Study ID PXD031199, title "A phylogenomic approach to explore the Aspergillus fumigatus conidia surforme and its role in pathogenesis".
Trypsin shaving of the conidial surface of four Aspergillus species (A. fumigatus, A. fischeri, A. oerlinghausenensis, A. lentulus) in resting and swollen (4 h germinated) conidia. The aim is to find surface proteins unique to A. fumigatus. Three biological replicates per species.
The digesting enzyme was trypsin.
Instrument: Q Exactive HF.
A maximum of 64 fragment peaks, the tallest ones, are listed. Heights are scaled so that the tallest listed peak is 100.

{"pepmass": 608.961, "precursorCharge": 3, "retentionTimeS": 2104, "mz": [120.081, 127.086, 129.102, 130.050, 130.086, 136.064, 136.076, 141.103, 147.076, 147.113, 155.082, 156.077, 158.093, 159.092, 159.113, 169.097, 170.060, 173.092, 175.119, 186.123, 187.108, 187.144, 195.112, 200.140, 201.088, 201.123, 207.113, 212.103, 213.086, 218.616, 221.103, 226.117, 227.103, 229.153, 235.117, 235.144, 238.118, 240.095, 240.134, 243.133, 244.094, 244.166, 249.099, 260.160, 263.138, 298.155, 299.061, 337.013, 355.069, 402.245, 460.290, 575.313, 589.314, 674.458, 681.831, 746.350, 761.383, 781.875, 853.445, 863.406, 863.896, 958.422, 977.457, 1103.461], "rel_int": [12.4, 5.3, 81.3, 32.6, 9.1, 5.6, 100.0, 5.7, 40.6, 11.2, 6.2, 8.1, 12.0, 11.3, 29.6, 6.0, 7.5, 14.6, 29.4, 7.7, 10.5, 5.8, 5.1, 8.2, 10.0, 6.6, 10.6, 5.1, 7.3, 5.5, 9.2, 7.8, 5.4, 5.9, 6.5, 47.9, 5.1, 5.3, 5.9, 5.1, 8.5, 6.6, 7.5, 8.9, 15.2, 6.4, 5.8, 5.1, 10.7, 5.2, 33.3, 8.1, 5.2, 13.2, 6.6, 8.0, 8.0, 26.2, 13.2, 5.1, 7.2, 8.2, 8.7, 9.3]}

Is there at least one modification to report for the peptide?
The answer is no.

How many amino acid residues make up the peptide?
17 residues.

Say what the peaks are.
* 175.12 = y1 +R
* 460.29 = y4 +LAT
* 575.31 = y5 +D
* 761.38 = y7 +AD
* 977.46 = y9 +SE
* 681.83 = y13++
* 746.35 = y14++ +E
* 781.88 = y15++ +A
* 863.41 = y16++ +Y
* 263.14 = b2 +VY
* 158.09 = y1-NH3
* 235.14 = a2
* 136.08 = immonium Y

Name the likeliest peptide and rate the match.
VYAEAASRSEADDLATR (0.99)

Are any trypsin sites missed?
No cut occurred after R8, so the count is 1.